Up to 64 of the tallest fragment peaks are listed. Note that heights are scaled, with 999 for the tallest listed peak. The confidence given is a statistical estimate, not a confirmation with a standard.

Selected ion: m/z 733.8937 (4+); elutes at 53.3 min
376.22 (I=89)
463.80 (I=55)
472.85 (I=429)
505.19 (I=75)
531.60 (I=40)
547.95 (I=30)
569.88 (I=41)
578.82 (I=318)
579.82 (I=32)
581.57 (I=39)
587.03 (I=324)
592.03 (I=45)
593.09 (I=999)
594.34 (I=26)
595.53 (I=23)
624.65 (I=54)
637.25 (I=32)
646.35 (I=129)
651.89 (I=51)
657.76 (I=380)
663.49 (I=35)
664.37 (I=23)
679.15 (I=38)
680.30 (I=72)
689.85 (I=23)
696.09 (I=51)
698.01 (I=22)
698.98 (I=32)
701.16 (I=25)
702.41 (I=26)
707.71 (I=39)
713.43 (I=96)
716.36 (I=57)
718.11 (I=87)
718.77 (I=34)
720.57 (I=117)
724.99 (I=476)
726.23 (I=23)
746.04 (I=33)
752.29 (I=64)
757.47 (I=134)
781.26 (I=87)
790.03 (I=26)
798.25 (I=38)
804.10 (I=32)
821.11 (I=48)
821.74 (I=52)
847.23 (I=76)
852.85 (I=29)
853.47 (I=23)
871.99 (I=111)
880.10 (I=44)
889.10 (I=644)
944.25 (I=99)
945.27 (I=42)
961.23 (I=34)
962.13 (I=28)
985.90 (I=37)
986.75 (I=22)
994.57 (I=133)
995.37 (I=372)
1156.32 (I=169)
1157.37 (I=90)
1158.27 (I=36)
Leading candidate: [TMT6plex]-TTWDIDTQTQK[TMT6plex]PDPPASSEK[TMT6plex] (99%)
Mods: a TMT 6/10/11-plex tag on the N-terminus, a TMT 6/10/11-plex tag on K11 and a TMT 6/10/11-plex tag on K20 | Calculated monoisotopic mass: 2931.5434 Da | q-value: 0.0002 | Protein: Phostensin (Ppp1r18, Q8BQ30) | Order taken from the database: T1-D6, T7-Q8, P12-D13, P15-A16
Labelled peaks:
mz,ion
376.22,y1
505.19,y2
592.03,y3
679.15,y4
847.23,y6
944.25,y7
472.85,y7++
1156.32,y9
578.82,y9++
757.47,y10++
871.99,y12++
657.76,y14+++
961.23,b6
646.35,b9++
889.10,b11++
995.37,b13++
945.27,y7 isotope
1157.37,y9 isotope

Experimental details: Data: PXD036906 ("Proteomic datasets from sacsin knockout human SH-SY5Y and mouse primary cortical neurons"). Material from Mus musculus was analysed. The digest was prepared with trypsin. Acquired with CID fragmentation. Fragment m/z values are accurate only to about 0.5.